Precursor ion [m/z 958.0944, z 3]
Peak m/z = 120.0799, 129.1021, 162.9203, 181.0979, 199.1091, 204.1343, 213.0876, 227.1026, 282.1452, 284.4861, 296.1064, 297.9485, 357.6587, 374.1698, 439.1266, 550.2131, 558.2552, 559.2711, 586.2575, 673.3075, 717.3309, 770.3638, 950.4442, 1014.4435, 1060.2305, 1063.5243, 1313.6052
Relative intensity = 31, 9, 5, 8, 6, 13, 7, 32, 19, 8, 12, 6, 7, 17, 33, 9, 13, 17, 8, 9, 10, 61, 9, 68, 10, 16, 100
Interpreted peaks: y12 at 1313.6052, y9 at 1014.4435, y7 at 770.3638, internal EP at 227.1026, immonium F at 120.0799, y5 at 559.2711, internal PEF at 374.1698, y2 at 204.1343, y10^2 at 558.2552, b6 at 717.3309, y1-H2O at 129.1021, y6 at 673.3075, internal PT-H2O at 181.0979, internal PD at 213.0876, internal PT at 199.1091
Candidate: ISVC[Carbamidomethyl]EQQEPDPEFPTTPM[Oxidation]PNPEEGK
Chance of being right: 75%
Runners-up: ISVC[Carbamidomethyl]EQQEPDPEFPTTP[Oxidation]MPNPEEGK (10%)
The doubt is over which residue is modified.
Protein match: AT28824p (Pgm2a, Q86NU8) | Protein positions: 302-326 | Organism: Drosophila melanogaster | Precursor neutral mass: 2871.261 Da

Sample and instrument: The sample material stems from Drosophila melanogaster. The sample: strain: w1118; material: sperm from seminal vesicles; time: 7 days old; medium: cornmeal medium. Digestion was done with trypsin. Acquisition instrument: Q Exactive.